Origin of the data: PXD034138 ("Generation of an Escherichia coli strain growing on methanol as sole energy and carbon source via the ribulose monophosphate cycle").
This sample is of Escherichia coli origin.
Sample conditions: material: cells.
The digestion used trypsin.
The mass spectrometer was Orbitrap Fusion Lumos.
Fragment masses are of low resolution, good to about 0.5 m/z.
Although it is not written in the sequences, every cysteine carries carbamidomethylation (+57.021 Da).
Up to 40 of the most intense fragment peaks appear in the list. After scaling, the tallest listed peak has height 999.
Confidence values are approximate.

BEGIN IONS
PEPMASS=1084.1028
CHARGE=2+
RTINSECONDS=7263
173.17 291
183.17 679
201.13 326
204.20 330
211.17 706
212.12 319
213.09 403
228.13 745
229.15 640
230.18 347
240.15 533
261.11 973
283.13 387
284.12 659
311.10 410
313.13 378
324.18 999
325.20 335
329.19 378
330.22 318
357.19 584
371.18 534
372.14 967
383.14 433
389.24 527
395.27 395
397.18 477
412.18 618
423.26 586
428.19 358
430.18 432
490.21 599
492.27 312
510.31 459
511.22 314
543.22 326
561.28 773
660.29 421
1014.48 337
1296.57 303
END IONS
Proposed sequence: GAVETAEKLDAPLIVVATQGGK [highly likely]
Modifications: none | Chemical formula: C95H163N25O32 | Monoisotopic mass: 2166.1896 Da | Precursor error: +0.7 ppm | Explained intensity: 35% | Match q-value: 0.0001 | Protein match: Pyruvate kinase I (pykF, P0AD62) | Observed mass: 2166.191 Da | Order taken from the database: G1-V3, T5-D10, A11-V15, G21-K22
Fragment ions: 204.20 -> y2 +GK, 261.11 -> y3 +G, 389.24 -> y4 +Q, 490.21 -> y5 +T, 561.28 -> y6 +A, 660.29 -> y7 +V, 228.13 -> b3 +GAV, 357.19 -> b4 +E, 1014.48 -> b10, 371.18 -> y4-H2O, 329.19 -> a4, 430.18 -> a5, 543.22 -> b11²⁺ or y6-H2O